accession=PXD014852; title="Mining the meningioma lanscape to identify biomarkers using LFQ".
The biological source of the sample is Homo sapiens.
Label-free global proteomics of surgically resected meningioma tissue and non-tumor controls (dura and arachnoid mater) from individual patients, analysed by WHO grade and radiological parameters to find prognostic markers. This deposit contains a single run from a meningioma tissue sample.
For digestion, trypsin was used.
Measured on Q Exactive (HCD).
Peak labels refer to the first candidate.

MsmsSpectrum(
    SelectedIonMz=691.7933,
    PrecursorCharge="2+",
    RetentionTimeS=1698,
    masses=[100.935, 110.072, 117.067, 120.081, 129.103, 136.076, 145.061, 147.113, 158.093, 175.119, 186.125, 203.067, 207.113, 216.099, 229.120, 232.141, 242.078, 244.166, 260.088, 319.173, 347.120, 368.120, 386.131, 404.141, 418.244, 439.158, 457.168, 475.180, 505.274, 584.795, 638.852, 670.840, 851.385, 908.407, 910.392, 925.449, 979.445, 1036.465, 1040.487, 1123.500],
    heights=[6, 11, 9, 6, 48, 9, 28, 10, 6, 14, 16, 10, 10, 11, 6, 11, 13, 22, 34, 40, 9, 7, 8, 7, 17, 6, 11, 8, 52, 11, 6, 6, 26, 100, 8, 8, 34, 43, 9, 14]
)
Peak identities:
y(1) 175.119
y(2) 232.141
y(3) 319.173
y(4) 418.244
y(5) 505.274
y(7) 851.385
y(8) 908.407
y(9) 979.445
y(10) 1036.465
y(11) 1123.500
b(2) 145.061
b(3) 260.088
b(4) 347.120
b(5) 404.141
b(6) 475.180
y(1)-NH3 158.093
b(3)-H2O 242.078
b(5)-H2O 386.131
b(6)-H2O 457.168
a(2) 117.067
int. DS 203.067
int. SGA 216.099
Likeliest peptide: SGDSGAGC[Carbamidomethyl]WSVSGR
Probability correct: 99%
Molecular formula: C54H83N19O22S
Calculated monoisotopic mass: 1381.5681 Da
Matched intensity: 71%
Backbone bonds with an ion: 11 of 13
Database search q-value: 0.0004
From protein: Tripeptidyl-peptidase 1 (TPP1, O14773)
Residues: 358-371
Organism: Homo sapiens
Precursor neutral mass: 1381.572 Da
Stretches of unproven order: S1-G2, C8-W9